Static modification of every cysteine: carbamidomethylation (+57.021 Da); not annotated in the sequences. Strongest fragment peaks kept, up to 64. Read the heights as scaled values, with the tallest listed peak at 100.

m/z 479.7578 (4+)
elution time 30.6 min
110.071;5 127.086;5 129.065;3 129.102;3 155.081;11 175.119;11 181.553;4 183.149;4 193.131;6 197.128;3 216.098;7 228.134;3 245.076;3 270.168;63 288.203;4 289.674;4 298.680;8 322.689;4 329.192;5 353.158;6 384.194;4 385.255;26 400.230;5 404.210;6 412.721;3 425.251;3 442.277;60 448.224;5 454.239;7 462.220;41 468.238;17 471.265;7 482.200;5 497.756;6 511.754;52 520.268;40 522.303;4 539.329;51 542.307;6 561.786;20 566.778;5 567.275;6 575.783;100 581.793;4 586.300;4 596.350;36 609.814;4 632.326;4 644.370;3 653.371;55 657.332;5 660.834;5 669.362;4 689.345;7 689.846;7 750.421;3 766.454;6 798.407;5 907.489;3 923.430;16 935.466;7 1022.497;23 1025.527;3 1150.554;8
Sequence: SQHEGRVEVQIGGPGPLR
How sure: confident, 99%
Modifications: none; Elemental formula: C81H134N28O26; Precursor error: -0.2 ppm; Bond coverage: 13 of 17; Protein match: Lysyl oxidase homolog 3 (LOXL3, P58215); Residues: 424-441; Taxon: Homo sapiens; Neutral mass: 1915.002 Da
Peak identities: {"575.783": "b10²⁺", "270.168": "y5²⁺", "442.277": "y4", "653.371": "y7", "511.754": "b9²⁺", "539.329": "y5", "462.220": "b8²⁺", "596.350": "y6", "385.255": "y3", "1022.497": "b9", "923.430": "b8", "175.119": "y1", "155.081": "internal GP", "298.680": "y6²⁺", "1150.554": "b10", "689.846": "b13²⁺+i", "689.345": "b13²⁺", "216.098": "b2", "567.275": "b10-NH3²⁺", "193.131": "y3²⁺", "353.158": "b3", "766.454": "y8", "127.086": "internal GP-CO", "566.778": "b10-H2O²⁺", "482.200": "b4", "660.834": "b12²⁺", "110.071": "imm H", "522.303": "y5-NH3", "632.326": "b11²⁺", "384.194": "b10³⁺", "288.203": "y2", "228.134": "internal VQ", "425.251": "y4-NH3"}

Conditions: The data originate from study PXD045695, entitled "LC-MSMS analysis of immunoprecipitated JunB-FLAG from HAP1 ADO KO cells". Taxonomy: Homo sapiens. Recorded for this sample: strain: HAP1; material: cells; genotype: ADO knockout, transfected with JUNB-FLAG plasmid; health: chronic myelogenous leukemia derived cell line; treatment: non-targeting control siRNA; dose: 25 nM siRNA; medium: IMDM; extract: JUNB-FLAG immunoprecipitation (Flag-Trap), Arg-C digest. Spectra were recorded on Orbitrap Eclipse using HCD fragmentation.